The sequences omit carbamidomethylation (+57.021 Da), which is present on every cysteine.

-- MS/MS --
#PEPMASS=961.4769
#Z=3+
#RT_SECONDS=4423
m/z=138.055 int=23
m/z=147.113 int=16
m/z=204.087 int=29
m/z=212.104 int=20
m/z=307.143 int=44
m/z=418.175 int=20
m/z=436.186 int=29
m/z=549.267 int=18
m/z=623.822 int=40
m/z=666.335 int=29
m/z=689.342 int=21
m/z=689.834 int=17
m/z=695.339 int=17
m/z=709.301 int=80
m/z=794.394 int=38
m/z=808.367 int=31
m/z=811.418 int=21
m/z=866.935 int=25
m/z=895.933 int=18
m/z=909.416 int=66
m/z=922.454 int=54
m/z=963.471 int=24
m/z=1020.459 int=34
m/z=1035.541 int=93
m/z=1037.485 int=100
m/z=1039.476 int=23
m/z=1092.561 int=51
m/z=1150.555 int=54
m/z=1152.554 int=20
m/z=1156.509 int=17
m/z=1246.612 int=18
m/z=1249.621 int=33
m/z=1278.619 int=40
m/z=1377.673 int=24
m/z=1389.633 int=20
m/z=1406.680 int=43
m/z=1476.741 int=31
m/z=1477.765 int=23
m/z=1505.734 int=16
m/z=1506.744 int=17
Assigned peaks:
- 147.113: y1 +K
- 307.143: y2 +C
- 436.186: y3 +E
- 549.267: y4 +I
- 709.301: y5 +C
- 808.367: y6 +V
- 909.416: y7 +T
- 1037.485: y8 +Q
- 1150.555: y9 +I
- 1278.619: y10 +Q
- 1406.680: y11 +Q
- 1505.734: y12 +V
- 895.933: y15(2+) +PGM
- 666.335: b6
- 794.394: b7 +Q
- 922.454: b8 +Q
- 1035.541: b9 +I
- 1092.561: b10 +G
- 623.822: b12(2+) +PG
- 1377.673: b13 +M
- 689.342: b13(2+)
- 1476.741: b14 +V
- 866.935: b16(2+) +QQ
- 418.175: y3-18
- 1020.459: y8-17
- 1389.633: y11-17
- 212.104: internal GPG
- 1506.744: y12 iso1
Putative peptide: GMQVHIQQIGPGMVQQIQTVCIECK (confidence 0.99)
PTMs: only the fixed ones
Molecular formula: C121H204N36O37S4
Explained intensity: 80%
Backbone bonds with an ion: 18 of 24
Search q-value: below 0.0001
Species: Mus musculus
Order taken from the database: G1-I6, P11-G12

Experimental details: The origin of the sample is Mus musculus. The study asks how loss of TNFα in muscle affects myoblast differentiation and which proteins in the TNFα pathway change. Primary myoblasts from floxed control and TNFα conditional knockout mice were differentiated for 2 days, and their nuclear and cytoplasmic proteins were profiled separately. The sample: material: primary myoblasts; genotype: floxed control (Tnf flox); time: 2 days differentiation; extract: cytoplasmic protein fraction. Enzymatic digestion was performed using trypsin. Data were collected with HCD fragmentation on Orbitrap Exploris 480.